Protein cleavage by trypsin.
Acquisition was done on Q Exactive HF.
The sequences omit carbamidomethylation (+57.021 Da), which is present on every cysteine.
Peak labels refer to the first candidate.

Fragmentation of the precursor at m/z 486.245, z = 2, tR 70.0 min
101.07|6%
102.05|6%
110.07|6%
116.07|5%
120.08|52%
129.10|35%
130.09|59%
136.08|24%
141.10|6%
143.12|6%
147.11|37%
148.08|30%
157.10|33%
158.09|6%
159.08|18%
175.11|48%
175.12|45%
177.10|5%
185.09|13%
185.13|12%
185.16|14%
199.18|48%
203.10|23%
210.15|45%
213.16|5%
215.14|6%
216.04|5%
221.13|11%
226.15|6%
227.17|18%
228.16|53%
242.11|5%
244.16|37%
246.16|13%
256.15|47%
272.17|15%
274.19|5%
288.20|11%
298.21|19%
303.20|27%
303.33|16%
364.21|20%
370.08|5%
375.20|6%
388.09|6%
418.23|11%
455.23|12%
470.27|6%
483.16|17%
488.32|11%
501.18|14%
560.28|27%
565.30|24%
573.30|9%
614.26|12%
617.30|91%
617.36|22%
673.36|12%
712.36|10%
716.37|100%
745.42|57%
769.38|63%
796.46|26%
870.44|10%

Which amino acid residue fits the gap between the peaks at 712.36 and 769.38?
It works out to 57.02, which fits glycine (G) (residue mass 57.02).

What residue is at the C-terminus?
Lysine, written K.

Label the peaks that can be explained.
147.11: y1
303.20: y3
418.23: y4
565.30: y5
712.36: y6
769.38: y7
870.44: y8
203.10: b2
129.10: y1-H2O
130.09: y1-NH3
185.09: b2-H2O
242.11: b3-H2O
175.11: a2
120.08: F immonium

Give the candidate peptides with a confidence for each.
TTGFFDGVK
Estimated confidence: 99%
Other candidates: none